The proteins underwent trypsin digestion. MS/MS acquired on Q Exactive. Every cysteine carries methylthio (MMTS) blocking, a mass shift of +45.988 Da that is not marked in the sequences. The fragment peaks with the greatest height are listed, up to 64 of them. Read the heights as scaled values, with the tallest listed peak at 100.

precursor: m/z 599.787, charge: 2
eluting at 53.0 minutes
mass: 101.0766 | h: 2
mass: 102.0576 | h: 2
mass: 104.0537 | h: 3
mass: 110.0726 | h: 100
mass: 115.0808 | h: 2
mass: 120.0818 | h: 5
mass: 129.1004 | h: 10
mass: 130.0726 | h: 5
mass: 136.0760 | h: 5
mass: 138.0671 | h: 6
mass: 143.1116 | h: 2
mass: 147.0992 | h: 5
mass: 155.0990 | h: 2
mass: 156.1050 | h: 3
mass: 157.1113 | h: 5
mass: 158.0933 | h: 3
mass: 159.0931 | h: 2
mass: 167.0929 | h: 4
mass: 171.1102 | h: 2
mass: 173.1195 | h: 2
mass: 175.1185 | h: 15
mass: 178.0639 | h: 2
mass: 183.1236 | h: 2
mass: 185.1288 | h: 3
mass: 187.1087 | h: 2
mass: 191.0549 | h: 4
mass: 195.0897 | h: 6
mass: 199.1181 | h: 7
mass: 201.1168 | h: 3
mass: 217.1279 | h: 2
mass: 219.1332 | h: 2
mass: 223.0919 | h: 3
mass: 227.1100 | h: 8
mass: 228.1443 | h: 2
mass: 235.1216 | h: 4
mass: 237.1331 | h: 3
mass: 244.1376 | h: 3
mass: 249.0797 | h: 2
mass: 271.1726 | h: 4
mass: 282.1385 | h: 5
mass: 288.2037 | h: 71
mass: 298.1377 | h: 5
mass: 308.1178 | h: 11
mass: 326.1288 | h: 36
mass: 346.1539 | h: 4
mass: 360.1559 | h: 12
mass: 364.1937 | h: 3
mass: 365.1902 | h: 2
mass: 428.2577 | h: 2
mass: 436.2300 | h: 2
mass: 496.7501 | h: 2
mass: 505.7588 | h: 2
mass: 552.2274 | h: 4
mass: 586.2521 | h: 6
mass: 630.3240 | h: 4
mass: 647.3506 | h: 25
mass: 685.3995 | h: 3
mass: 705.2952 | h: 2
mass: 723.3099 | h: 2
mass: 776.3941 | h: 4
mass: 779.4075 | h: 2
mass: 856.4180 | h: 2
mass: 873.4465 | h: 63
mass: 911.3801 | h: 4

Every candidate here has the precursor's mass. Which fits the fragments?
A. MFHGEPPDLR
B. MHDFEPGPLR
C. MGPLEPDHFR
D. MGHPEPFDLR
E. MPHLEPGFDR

Choose D, MGHPEPFDLR. Matched b and y fragment ions: 3 for A, 3 for B, 2 for C, 9 for D and 1 for E.

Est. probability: 99%
Matched peaks: 104.0537 [imm. M], 110.0726 [imm. H], 120.0818 [imm. F], 158.0933 [y1-NH3+], 167.0929 [internal-GH-CO], 175.1185 [y1+], 195.0897 [internal-GH], 235.1216 [internal-HP], 271.1726 [y2-NH3+], 288.2037 [y2+], 298.1377 [a3+], 308.1178 [b3-H2O+], 326.1288 [b3+], 360.1559 [internal-PFD], 496.7501 [y8-H2O++], 505.7588 [y8++], 552.2274 [b5+], 586.2521 [internal-PEPFD], 630.3240 [y5-NH3+], 647.3506 [y5+], 776.3941 [y6+], 856.4180 [y7-NH3+], 873.4465 [y7+], 911.3801 [b8+]